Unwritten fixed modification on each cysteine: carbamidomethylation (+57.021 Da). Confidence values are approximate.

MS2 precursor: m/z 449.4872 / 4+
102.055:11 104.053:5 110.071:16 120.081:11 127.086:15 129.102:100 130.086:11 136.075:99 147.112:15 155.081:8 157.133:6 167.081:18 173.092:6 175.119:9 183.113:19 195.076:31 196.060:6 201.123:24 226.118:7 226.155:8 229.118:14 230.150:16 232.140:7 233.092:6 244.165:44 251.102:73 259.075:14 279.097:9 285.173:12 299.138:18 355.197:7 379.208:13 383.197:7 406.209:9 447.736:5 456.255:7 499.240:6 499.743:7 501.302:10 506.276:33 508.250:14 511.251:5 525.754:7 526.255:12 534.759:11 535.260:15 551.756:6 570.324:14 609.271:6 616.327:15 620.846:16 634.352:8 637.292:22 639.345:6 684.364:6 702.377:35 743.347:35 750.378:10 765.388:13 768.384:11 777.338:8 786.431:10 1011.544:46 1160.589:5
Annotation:
147.112: y1 +K
244.165: y2 +P
501.302: y4 +KE
616.327: y5 +D
786.431: y7 +GL
1011.544: y9 +PQ
506.276: y9++
570.324: y10++ +K
620.846: y11++ +T
702.377: y12++ +Y
229.118: b2 +LD
129.102: y1-H2O
130.086: y1-NH3
226.155: y2-H2O
355.197: y3-H2O
201.123: a2
511.251: internal PQGLD
639.345: internal PQGLDK
102.055: immonium E
136.075: immonium Y
Top candidate: LDYYTKPQGLDKEPK (almost certain, 99%)
Mods: none; Formula: C82H127N19O26; Precursor error: -0.2 ppm; Explained intensity: 49%; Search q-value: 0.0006; Protein's organism: Homo sapiens; Order taken from the database: L1-D2, P7-Q8, G9-L10, K12-E13
Probably co-isolated: EM[+15.9949]ATMKEEFGR (3+), giving y1 175.119, y2 232.140, y3 379.208, y4 508.250, y5 637.292, y6 765.388

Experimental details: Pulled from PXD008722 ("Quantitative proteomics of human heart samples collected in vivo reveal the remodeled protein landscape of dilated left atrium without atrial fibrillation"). The sample derives from Homo sapiens. Conditions of this sample: material: right atrium biopsy; clinical group: mitral valve regurgitation; fraction: 9. The proteins had been digested by trypsin. Which instrument and fragmentation? Q Exactive and HCD.